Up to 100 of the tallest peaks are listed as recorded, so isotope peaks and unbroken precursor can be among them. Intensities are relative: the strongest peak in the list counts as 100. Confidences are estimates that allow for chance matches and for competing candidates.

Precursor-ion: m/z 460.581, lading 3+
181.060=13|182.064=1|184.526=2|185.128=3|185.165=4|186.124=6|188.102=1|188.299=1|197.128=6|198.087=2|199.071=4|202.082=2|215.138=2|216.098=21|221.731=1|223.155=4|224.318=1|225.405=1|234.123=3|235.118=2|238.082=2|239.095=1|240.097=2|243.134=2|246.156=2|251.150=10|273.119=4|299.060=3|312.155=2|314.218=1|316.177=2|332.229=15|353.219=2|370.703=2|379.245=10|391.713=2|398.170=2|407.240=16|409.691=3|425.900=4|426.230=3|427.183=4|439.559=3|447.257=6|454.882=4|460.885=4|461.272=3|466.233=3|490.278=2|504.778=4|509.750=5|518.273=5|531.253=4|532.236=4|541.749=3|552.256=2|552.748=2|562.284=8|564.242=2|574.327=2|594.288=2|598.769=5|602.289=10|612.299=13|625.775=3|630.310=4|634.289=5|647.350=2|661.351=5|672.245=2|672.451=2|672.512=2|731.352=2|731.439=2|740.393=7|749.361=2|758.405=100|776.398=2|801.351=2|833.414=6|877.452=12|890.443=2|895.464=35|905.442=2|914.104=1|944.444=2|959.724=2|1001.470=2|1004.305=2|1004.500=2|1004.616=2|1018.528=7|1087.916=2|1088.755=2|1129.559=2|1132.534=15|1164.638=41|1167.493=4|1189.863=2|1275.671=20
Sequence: SQGVIHPVDDGKK
Match confidence: 99%
Runners-up: nothing close
Modified residues: none
Elemental formula: C59H98N18O20
Calculated monoisotopic mass: 1378.7205 Da
Matched intensity: 61%
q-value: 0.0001
Measured neutral mass: 1378.721 Da
Residues the ladder does not order: S1-Q2, G11-K13
Matched peaks:
186.124,int. GK
188.102,a2
197.128,int. PV
198.087,b2-H2O
199.071,b2-NH3
216.098,b2
223.155,int. IH-CO
235.118,int. HP
251.150,int. IH
273.119,b3
312.155,int. PVD
314.218,y3-H2O
332.229,y3
370.703,y7-H2O++
407.240,int. GVIH
427.183,int. PVDD
447.257,y4
504.778,y9++
562.284,y5
612.299,int. PVDDGK
661.351,y6
740.393,y7-H2O
758.405,y7
877.452,y8-H2O
895.464,y8
1164.638,y11
1275.671,y12-NH3

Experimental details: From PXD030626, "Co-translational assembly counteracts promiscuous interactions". The sample was obtained from Saccharomyces cerevisiae. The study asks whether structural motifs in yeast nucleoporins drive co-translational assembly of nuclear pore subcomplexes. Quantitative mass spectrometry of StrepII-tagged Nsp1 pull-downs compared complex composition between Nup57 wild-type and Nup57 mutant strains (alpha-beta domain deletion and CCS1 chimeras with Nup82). Strep-Tactin affinity pull-down eluates reduced (TCEP), alkylated (IAA), S-trap tryptic digestion, OASIS desalting; nano-LC C18 (50 cm) 90 min gradient, data-dependent HCD on Orbitrap Fusion Lumos. The sample: material: affinity pull-down eluate. The digesting enzyme was trypsin. Data acquired on Orbitrap Fusion Lumos. These are deconvoluted peaks, so an ion of higher charge, the precursor included, can appear at its 1+ m/z.